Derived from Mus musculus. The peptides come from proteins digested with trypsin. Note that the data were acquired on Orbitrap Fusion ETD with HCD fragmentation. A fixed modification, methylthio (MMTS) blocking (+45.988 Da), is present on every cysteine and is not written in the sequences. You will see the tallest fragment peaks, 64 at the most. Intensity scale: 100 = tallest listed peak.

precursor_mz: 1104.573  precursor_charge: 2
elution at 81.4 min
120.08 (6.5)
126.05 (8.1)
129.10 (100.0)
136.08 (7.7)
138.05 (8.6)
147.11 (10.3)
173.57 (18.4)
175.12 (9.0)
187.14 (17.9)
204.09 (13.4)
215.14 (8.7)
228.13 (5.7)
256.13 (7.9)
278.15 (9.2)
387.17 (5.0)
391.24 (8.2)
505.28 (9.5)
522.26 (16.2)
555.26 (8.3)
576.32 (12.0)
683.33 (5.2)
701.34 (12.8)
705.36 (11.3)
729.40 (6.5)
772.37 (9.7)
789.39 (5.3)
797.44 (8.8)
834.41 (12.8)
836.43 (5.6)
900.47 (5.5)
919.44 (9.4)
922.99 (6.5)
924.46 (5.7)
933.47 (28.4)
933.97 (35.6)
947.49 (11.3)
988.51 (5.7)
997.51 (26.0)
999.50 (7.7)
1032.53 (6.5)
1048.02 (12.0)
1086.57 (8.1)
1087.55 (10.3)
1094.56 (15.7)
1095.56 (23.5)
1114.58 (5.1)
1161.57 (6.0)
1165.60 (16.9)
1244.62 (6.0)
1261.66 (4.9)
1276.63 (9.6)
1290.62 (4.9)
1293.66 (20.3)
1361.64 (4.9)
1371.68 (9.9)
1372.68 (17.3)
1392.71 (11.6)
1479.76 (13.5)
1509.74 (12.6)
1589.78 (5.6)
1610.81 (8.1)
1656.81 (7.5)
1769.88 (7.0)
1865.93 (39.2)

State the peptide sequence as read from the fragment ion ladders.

Charge 2+ and m/z 1104.573 put the neutral mass of the precursor at 2207.131 Da.

The y-ion series, read from the C-terminus, with a start of 19.018 (water plus a proton):
y1 147.11: +128.09 = K
y2 278.15: +131.04 = M
y3 391.24: +113.09 = L/I
y4 505.28: +114.04 = N
y5 576.32: +71.04 = A
y6 705.36: +129.04 = E
y7 834.41: +129.05 = E
y8 947.49: +113.08 = L/I
y9 1094.56: +147.07 = F
y10 1165.60: +71.04 = A
y11 1293.66: +128.06 = Q
y12 1392.71: +99.05 = V
From the end of the y ladder to the whole peptide (MH+): 815.43 = a gap, left open

The b series is read from the N-terminus and starts from a proton (1.007):
b2 215.14: +214.13 = a gap that could be L/I + T
b(n) 729.40: +514.26 = a gap, left open
b(n) 1114.58: +385.18 = a gap, left open
b(n) 1261.66: +147.08 = F

Between the cleavages of b 729.40 and y 1392.71, by the precursor mass: 87.04 = S

So far the sequence reads <gap 214.13><gap 514.26>SVQAFLEEANLMK, with masses in place of the unread parts. I and L are not distinguished.

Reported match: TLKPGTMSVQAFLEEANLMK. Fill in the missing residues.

214.13 Da is TL, whose residues add up to 214.132.
514.26 Da is KPGTM, whose residues add up to 514.257.
Its calculated mass is 2207.133 Da, and the precursor gives 2207.131.

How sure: confident, 99%
Peak identities: 120.08 [immonium F]; 129.10 [y1-H2O]; 147.11 [y1]; 187.14 [a2]; 215.14 [b2]; 228.13 [int VQ]; 256.13 [int PGT]; 278.15 [y2]; 387.17 [int PGTM]; 391.24 [y3]; 505.28 [y4]; 576.32 [y5]; 705.36 [y6]; 729.40 [b7]; 834.41 [y7]; 900.47 [b17-H2O²⁺]; 924.46 [y17-H2O²⁺]; 933.47 [y17²⁺]; 933.97 [y17²⁺ iso1]; 947.49 [y8]; 988.51 [y18-H2O²⁺]; 997.51 [y18²⁺]; 1094.56 [y9]; 1095.56 [prec-H2O²⁺]; 1114.58 [b11]; 1165.60 [y10]; 1244.62 [b12-NH3]; 1261.66 [b12]; 1276.63 [y11-NH3]; 1293.66 [y11]; 1392.71 [y12]; 1479.76 [y13]; 1610.81 [y14]; 1865.93 [y17]